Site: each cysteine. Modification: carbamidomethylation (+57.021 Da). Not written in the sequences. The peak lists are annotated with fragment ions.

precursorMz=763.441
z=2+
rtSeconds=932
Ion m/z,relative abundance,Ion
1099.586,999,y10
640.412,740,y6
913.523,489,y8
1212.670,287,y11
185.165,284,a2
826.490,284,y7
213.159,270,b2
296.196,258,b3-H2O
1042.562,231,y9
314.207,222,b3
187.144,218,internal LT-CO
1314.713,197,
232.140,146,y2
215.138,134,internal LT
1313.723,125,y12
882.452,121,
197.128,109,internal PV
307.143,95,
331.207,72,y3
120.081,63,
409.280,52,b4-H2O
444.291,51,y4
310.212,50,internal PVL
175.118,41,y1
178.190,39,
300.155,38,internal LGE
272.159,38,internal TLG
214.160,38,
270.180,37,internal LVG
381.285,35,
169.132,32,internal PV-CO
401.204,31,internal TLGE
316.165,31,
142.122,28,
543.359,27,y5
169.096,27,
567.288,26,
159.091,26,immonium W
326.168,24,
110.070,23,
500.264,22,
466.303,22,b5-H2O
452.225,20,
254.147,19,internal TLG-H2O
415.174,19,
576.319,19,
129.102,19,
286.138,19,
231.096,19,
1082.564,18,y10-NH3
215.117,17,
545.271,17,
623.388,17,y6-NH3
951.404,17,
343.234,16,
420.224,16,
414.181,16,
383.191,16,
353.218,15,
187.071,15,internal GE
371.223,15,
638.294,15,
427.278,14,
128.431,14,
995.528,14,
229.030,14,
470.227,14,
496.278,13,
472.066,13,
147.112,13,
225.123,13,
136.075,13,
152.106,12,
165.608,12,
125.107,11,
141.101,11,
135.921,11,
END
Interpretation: VLTLGESWPVLVGR
Posterior probability: 99%
Other possibilities: none close
Chemical formula: C71H116N18O19
Calculated monoisotopic mass: 1524.8664 Da
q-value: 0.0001
Measured neutral mass: 1524.867 Da
Stretches of unproven order: V1-L2

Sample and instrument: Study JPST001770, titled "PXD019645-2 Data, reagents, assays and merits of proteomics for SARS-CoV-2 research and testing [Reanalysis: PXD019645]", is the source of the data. Digestion: trypsin. Analysis was carried out on Orbitrap Fusion Lumos.